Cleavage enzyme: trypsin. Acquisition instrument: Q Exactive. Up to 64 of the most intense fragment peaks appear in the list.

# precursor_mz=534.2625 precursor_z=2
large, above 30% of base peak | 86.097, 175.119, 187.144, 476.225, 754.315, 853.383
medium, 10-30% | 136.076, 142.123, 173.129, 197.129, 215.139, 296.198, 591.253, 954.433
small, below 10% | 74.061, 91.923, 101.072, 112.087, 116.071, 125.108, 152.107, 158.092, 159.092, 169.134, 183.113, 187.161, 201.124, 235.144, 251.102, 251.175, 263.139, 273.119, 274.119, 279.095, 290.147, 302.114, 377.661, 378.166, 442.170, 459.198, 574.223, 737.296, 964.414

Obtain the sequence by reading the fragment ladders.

The precursor has m/z 534.2625 and charge 2+, which gives a neutral mass of 1066.510 Da.

The y-ion series, read from the C-terminus, with a start of 19.018 (water plus a proton):
y1 175.119: +156.101 = R
y2 290.147: +115.028 = D
y3 476.225: +186.078 = W
y4 591.253: +115.028 = D
y5 754.315: +163.062 = Y
y6 853.383: +99.068 = V
y7 954.433: +101.050 = T
Going from the last y ion to the whole peptide (MH+): 113.08 = L/I

The matched peptide is LTVYDWDR, calculated mass 1066.508 Da. Caveat: nothing in these steps tells L from I.

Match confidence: firm, 99%
Explained peaks:
T immonium	74.061
L/I immonium	86.097
R-NH3 immonium	112.087
Y immonium	136.076
y1-NH3+	158.092
W immonium	159.092
int. TV-CO	173.129
y1+	175.119
int. TV-H2O	183.113
a2+	187.144
b2-H2O+	197.129
int. TV	201.124
b2+	215.139
int. VY-CO	235.144
int. YD-CO	251.102
int. VY	263.139
y2-NH3+	273.119
int. DW-CO	274.119
int. YD	279.095
y2+	290.147
b3-H2O+	296.198
int. DW	302.114
y5++	377.661
int. VYD	378.166
y3-NH3+	459.198
y3+	476.225
y4-NH3+	574.223
y4+	591.253
y5-NH3+	737.296
y5+	754.315
y6+	853.383
y7+	954.433